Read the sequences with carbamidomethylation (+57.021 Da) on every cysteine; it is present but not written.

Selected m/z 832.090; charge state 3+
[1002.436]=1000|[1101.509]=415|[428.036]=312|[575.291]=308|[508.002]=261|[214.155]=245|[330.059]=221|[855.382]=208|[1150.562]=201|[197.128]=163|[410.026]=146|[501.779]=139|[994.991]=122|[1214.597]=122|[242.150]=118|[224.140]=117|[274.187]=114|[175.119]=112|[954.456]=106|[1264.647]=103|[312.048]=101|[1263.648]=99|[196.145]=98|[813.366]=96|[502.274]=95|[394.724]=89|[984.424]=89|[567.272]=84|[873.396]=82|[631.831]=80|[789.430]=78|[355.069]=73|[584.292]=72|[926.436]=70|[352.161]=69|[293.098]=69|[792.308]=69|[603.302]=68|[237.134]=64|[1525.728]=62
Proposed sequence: QLINTVHVDM(+15.99)LIVPLRDEEDE, 90%
Chemical formula: C107H176N28O38S | Bond coverage: 6 of 20
Identified fragments:
1002.436: y8
1101.509: y9
575.291: b10-H2O++
214.155: a2
1150.562: b10-NH3
197.128: internal VP
501.779: b9-H2O++
1214.597: y10
242.150: b2
224.140: b2-H2O
954.456: y16-NH3++
1264.647: b11-NH3 13C
1263.648: b11-NH3
394.724: b7-H2O++
984.424: y8-H2O
631.831: b11-H2O++
789.430: b7-NH3
584.292: b10++
352.161: internal HVD
792.308: y6
237.134: internal VH

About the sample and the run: The sample was prepared from Klebsiella pneumoniae. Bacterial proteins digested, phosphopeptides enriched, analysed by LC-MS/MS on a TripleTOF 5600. Recorded for this sample: extract: phosphopeptide enrichment. The digesting enzyme was trypsin. The instrument in this experiment was TripleTOF 5600.